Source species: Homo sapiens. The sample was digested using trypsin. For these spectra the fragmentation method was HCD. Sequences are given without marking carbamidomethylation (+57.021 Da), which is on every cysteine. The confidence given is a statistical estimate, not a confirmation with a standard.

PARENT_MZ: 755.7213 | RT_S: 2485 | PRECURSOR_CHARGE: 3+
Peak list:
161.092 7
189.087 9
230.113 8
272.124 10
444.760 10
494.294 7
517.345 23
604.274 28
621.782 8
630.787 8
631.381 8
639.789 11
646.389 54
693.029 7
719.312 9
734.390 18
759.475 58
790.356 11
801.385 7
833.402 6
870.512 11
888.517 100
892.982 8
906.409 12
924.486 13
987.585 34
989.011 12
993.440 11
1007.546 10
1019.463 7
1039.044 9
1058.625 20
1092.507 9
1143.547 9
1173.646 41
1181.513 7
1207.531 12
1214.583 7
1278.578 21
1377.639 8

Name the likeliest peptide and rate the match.
STTQANRM[Oxidation]SVDAVEIETLRK
Est. probability: 99%

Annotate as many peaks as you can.
a2 = 161.09, b2 = 189.09, int(TQ) = 230.11, b3-H2O = 272.12, y7++ = 444.76, y8++ = 494.29, y4 = 517.35, b11++ = 604.27, b12-H2O++ = 630.79, b12++ = 639.79, y5 = 646.39, y18+++ = 693.03, prec-CH4SO+++ = 734.39, y6 = 759.48, b15-H2O++ = 801.39, y7-H2O = 870.51, y7 = 888.52, b8 = 906.41, y16++ = 924.49, y8 = 987.59, b9 = 993.44, y18++ = 1039.04, y9 = 1058.63, b10 = 1092.51, y10 = 1173.65, b11 = 1207.53, b12-CH4SO = 1214.58, b12 = 1278.58, b13 = 1377.64